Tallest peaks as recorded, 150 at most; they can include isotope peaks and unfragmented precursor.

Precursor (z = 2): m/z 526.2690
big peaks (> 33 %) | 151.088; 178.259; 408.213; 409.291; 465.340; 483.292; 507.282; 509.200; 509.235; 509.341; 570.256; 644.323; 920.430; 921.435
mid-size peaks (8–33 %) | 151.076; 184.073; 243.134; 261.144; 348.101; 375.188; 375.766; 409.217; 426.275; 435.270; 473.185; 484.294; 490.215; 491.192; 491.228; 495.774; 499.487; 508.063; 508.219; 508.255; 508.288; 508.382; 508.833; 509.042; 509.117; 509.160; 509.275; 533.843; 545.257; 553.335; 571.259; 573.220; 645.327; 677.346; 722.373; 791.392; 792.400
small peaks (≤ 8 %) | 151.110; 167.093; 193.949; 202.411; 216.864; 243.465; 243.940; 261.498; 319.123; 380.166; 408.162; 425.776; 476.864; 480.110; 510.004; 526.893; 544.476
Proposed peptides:
1. SEISQVFEI 0.99
PTMs: none
Formula: C47H74N10O17
Theoretical neutral mass: 1050.5233 Da
Bond coverage: 5 of 8
Taxon: Homo sapiens
Peak identities: y2-H2O at 243.134, y2 at 261.144, y3 at 408.213, y3+i at 409.217, y4 at 507.282, b5 at 545.257, b6 at 644.323, b6+i at 645.327, y6 at 722.373, b7 at 791.392, b7+i at 792.400, b8 at 920.430, b8+i at 921.435

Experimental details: Source species: Homo sapiens. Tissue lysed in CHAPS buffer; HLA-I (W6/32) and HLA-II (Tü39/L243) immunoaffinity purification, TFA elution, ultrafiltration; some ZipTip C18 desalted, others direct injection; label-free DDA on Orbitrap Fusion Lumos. The sample: material: brain tumor tissue; clinical group: medulloblastoma; extract: HLA class I immunoprecipitation (W6/32). Protease treatment was omitted before the peptides were measured. Acquisition: CID on Orbitrap Fusion Lumos.